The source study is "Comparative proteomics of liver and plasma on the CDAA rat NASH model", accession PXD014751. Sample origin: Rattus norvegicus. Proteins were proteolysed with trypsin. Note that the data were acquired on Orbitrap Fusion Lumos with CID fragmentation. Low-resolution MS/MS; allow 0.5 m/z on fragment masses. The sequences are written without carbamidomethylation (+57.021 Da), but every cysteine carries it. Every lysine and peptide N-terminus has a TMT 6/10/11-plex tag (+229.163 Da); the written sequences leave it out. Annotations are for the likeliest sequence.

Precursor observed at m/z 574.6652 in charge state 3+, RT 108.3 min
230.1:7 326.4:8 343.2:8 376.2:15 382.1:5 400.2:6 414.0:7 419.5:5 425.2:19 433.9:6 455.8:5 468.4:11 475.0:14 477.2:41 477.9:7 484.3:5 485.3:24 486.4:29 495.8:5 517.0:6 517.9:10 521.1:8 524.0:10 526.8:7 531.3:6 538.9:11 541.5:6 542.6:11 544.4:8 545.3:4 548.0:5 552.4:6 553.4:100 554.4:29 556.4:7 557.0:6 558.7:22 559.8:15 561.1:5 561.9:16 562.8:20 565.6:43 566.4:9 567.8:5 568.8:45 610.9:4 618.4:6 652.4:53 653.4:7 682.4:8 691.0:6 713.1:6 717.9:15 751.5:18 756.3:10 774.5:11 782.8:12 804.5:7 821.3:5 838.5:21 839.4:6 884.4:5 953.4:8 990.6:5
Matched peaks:
- y3 +HLR, 425.2
- y4 +Q, 553.4
- y5 +V, 652.4
- y6 +V, 751.5
- y6++, 376.2
- y7 +S, 838.5
- b1 +I, 343.2
- b3 +AA, 485.3
- b6 +SPS, 756.3
- b7 +Q, 884.4
- b8++ +S, 486.4
- b12++, 717.9
- b13++ +L, 774.5
- b8-H2O++, 477.2
- a4, 544.4
- parent-H2O+++, 568.8
- y5 M+1, 653.4
- y7 M+1, 839.4
Call: IAASPSQSVVQHLR - 0.99
Molecular formula: C72[13C]4H129N22[15N]O22
Calculated monoisotopic mass: 1720.9787 Da
Bond coverage: 10 of 13
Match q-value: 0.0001
Protein's organism: Rattus norvegicus
Precursor neutral mass: 1720.974 Da
Termini: one end was not made by the enzyme
Stretches of unproven order: S4-S6